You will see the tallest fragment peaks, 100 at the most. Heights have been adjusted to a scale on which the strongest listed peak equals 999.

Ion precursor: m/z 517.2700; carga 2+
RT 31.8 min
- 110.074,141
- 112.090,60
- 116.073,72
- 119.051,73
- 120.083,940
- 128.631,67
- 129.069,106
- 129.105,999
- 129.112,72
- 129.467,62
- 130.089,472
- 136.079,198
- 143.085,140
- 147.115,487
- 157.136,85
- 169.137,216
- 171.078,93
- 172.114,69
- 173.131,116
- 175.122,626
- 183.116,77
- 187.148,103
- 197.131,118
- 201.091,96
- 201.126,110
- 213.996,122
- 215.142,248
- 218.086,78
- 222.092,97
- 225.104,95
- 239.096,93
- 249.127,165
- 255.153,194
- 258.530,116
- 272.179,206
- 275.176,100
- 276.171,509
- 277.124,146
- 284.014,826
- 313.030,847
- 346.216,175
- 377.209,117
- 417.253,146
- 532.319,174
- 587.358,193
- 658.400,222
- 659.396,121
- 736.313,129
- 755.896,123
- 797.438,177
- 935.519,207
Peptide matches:
#1 [Acetyl]-GFEAAVAAGAK (high, 99%)
Error: +1.4 ppm
Matched intensity: 34%
Cleavages seen: 6 of 10
From protein: Hydroxymethylglutaryl-CoA lyase, mitochondrial (HMGCL, P35914)
Residues: 112-122
Protein's organism: Homo sapiens
Measured neutral mass: 1032.525 Da
Assignments: {"120.083": "imm. F", "129.105": "y1-H2O", "130.089": "y1-NH3", "147.115": "y1", "201.126": "y2-NH3", "275.176": "y3", "346.216": "y4", "417.253": "y5", "587.358": "y7", "658.400": "y8"}

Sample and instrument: Sampled organism(s): Homo sapiens. Digested with trypsin. Method used for fragmentation: HCD.